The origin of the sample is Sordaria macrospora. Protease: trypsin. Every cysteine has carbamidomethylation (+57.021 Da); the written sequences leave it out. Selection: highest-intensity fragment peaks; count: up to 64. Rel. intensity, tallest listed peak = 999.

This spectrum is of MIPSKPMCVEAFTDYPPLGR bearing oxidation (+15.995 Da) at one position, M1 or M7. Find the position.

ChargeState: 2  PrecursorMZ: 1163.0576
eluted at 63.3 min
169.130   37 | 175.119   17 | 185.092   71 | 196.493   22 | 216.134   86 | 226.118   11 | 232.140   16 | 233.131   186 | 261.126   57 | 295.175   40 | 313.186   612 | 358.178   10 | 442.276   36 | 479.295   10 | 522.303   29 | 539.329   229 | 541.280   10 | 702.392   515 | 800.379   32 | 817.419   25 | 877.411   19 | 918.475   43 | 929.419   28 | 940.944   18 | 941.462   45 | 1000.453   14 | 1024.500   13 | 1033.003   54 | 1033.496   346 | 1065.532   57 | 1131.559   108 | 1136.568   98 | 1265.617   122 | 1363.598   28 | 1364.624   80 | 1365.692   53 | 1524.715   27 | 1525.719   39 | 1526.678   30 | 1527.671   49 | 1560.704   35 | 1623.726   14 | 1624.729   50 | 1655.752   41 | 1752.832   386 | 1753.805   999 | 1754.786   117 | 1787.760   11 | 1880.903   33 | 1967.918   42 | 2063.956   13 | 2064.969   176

The ion evidence from b2 at 261.126, y18 2+ at 1033.003 and y18 at 2064.969 matches a modified M1 and not a modification on M7. Position of the modification: M1. Written out: M[Oxidation]IPSKPMCVEAFTDYPPLGR.

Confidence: confident, 99%
Peak identities:
m/z 175.119: y1
m/z 185.092: int(PS)
m/z 216.134: int(SK)
m/z 232.140: y2
m/z 233.131: a2
m/z 261.126: b2
m/z 295.175: int(PSK-H2O)
m/z 313.186: int(PSK)
m/z 358.178: b3
m/z 442.276: y4
m/z 522.303: y5-NH3
m/z 539.329: y5
m/z 541.280: int(PSKPM)
m/z 702.392: y6
m/z 817.419: y7
m/z 918.475: y8
m/z 940.944: y16 2+
m/z 1033.003: y18 2+
m/z 1065.532: y9
m/z 1136.568: y10
m/z 1265.617: y11
m/z 1524.715: y13
m/z 1525.719: y13 iso1
m/z 1623.726: b14
m/z 1655.752: y14
m/z 1880.903: y16
m/z 1967.918: y17
m/z 2064.969: y18